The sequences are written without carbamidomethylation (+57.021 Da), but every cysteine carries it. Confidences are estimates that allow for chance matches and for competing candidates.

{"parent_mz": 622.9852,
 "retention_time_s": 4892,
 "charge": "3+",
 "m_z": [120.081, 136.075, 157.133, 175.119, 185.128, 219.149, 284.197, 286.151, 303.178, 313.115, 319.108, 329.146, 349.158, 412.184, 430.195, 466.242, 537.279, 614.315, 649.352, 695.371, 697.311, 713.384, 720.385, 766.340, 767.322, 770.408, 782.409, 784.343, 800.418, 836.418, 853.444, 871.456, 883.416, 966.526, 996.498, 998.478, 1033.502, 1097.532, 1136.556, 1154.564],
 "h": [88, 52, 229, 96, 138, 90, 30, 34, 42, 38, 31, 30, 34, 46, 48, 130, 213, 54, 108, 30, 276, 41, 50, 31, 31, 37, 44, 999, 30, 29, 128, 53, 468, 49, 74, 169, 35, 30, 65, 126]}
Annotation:
ion	m/z
Y immonium	136.075
a2	157.133
y1	175.119
b2	185.128
b3	284.197
y2-NH3	286.151
y2	303.178
internal SCA	319.108
internal VND	329.146
y5(2+)	349.158
internal VNDT	430.195
y3	466.242
y4	537.279
b6	614.315
b7-H2O	695.371
y5	697.311
b7	713.384
y6-NH3	767.322
b8	770.408
y6	784.343
b9-H2O	853.444
b9	871.456
y7	883.416
b10-H2O	966.526
y8	996.498
y9	1097.532
y10-H2O	1136.556
y10	1154.564
Potential peptides:
1) AIVNDTVGTLVSCAYQR [confident, 99%]
Mods: only the fixed ones | Calculated mass: 1865.9305 Da | Error: +1.7 ppm | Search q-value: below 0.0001 | Protein match: Hexokinase (HXK, Q969A8) | Position in protein: 223-239 | Organism: Toxoplasma gondii | Precursor neutral mass: 1865.934 Da | Residues whose order the peaks leave open: A1-I2, N4-T6

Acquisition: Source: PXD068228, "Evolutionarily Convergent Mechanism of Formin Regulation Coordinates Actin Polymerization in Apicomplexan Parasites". The analysed material came from Toxoplasma gondii ME49. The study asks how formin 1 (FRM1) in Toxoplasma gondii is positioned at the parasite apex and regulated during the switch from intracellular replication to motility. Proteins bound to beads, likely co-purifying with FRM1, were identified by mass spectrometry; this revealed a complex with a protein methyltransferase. Experimental condition: strain: ME49; extract: in-gel tryptic digest. Proteins were subjected to digestion with trypsin. Data were collected on Orbitrap Eclipse.